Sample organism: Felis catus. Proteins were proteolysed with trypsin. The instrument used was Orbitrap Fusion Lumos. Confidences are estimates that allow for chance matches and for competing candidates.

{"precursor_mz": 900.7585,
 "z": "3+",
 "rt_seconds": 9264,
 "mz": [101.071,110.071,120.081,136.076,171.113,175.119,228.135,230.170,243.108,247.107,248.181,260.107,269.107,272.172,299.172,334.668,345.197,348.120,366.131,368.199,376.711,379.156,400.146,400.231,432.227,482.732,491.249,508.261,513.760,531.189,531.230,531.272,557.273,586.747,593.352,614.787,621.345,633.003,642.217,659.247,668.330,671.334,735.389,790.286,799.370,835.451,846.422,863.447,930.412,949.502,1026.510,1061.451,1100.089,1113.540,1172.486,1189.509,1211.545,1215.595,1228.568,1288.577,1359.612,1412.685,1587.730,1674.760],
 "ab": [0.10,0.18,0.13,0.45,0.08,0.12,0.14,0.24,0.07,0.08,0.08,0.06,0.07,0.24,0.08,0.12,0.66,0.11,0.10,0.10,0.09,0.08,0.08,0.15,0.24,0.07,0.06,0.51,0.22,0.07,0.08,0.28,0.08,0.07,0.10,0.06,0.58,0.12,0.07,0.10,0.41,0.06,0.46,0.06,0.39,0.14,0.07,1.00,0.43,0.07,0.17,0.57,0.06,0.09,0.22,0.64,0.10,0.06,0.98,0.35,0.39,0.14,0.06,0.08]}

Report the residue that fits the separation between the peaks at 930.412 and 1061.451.
The interval measures 131.039 and matches methionine (M), residue mass 131.040.

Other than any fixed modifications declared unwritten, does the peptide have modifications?
Yep: a TMT 6/10/11-plex tag on the N-terminus and deamidation on N1.

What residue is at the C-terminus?
R = arginine.

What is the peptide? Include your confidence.
(+229.16)-N(+0.98)YINQYSDIAVQMMMHMQPR [firm]

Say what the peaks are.
- 863.447: b5
- 1228.568: b8
- 345.197: b1
- 1189.509: y9
- 621.345: b3
- 1061.451: y8
- 508.261: b2
- 735.389: b4
- 136.076: immonium Y
- 930.412: y7
- 668.330: y5
- 799.370: y6
- 1359.612: y11
- 1288.577: y10
- 531.272: y4
- 272.172: y2
- 230.170: whole tag
- 1172.486: y9-NH3
- 110.071: immonium H
- 1026.510: b6
- 400.231: y3
- 835.451: a5
- 228.135: internal IN
- 1412.685: b10
- 334.668: y5²⁺
- 175.119: y1
- 348.120: internal YSD-H2O
- 366.131: internal YSD
- 1211.545: b8-NH3
- 593.352: a3
- 101.071: immonium Q
- 1113.540: b7
- 400.146: internal MMH
- 299.172: internal AVQ
- 531.230: y8²⁺
- 1674.760: y14
- 171.113: internal AV
- 269.107: internal MH
- 846.422: b5-NH3
- 243.108: internal NQ
- 531.189: internal MMMH
- 586.747: y9-NH3²⁺
- 260.107: internal QM
- 1587.730: y13

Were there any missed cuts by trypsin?
No.